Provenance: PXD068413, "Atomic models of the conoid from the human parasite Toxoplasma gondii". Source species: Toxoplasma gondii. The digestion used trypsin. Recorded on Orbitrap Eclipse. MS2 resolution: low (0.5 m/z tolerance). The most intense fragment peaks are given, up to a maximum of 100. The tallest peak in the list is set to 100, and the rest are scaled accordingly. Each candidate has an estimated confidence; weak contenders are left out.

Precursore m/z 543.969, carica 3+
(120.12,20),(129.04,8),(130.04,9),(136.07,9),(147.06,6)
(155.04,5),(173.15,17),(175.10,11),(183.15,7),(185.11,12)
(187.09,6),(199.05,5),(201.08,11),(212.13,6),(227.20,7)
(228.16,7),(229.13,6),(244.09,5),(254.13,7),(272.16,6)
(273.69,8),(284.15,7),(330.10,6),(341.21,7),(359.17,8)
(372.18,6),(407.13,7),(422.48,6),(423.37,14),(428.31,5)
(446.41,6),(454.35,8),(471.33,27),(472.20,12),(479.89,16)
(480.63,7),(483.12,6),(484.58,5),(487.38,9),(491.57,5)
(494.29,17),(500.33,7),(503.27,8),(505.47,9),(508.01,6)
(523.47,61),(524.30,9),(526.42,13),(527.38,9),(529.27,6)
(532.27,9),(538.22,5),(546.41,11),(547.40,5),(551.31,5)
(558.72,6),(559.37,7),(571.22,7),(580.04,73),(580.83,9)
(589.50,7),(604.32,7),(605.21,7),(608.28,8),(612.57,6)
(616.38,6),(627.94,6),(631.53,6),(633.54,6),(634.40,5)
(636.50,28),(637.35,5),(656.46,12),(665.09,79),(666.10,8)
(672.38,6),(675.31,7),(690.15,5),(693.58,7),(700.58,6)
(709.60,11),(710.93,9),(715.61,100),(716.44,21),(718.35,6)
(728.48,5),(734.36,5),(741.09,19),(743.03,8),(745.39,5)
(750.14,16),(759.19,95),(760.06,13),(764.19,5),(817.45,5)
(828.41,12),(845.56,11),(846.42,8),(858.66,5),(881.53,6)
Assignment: LSTGLLSLPSDQSRR
Est. probability: 99%
Also possible: none in contention
PTMs: none
Chemical formula: C68H120N22O24
Monoisotopic mass: 1628.8846 Da
Backbone bonds with an ion: 10 of 14
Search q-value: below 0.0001
Species: Toxoplasma gondii
Precursor neutral mass: 1628.885 Da
Stretches of unproven order: P9-D11, Q12-R14
Ions assigned: 173.15 [a2] | 175.10 [y1] | 201.08 [b2] | 273.69 [y4^2+] | 359.17 [b4] | 423.37 [y7^2+] | 479.89 [y8^2+] | 523.47 [y9^2+] | 546.41 [y4] | 547.40 [y4 isotope] | 580.04 [y10^2+] | 636.50 [y11^2+] | 665.09 [y12^2+] | 672.38 [b7] | 715.61 [y13^2+] | 759.19 [y14^2+] | 845.56 [y7] | 846.42 [y7 isotope]